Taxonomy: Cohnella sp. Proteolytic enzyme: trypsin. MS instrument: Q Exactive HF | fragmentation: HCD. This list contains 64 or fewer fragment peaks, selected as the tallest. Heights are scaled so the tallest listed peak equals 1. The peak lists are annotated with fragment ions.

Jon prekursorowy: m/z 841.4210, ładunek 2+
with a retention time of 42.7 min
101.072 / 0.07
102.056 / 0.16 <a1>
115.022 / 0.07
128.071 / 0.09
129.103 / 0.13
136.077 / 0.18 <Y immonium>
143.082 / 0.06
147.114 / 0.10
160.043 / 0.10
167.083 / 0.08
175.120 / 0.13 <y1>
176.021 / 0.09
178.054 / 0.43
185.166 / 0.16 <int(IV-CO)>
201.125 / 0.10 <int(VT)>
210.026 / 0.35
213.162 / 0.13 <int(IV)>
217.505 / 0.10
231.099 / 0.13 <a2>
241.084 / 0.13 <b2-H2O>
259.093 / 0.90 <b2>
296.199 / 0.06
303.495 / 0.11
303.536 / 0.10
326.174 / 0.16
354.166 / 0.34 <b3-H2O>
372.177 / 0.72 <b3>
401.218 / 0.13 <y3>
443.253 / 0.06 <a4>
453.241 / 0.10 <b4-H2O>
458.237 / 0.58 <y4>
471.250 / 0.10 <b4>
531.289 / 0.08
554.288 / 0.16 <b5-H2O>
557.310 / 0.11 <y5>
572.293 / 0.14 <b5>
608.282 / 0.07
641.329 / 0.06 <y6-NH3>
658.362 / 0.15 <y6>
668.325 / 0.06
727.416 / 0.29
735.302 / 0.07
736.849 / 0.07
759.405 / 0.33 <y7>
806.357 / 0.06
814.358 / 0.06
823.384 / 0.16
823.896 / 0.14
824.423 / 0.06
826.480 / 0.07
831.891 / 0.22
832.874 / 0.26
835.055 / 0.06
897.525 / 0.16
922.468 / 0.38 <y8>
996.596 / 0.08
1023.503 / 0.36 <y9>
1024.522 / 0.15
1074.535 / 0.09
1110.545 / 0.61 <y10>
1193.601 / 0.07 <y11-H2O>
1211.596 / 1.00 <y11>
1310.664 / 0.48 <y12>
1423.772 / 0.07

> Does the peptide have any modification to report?
No.

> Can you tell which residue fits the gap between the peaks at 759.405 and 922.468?
The gap amounts to 163.063; the matching residue is tyrosine (Y) at residue mass 163.063.

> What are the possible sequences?
EEIVTSTYTTVGPER, probability 0.99

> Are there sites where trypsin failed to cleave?
None were missed.

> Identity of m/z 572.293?
At m/z 572.293 the ion is b5, which denotes the first 5 residues (EEIVT), charge 1+.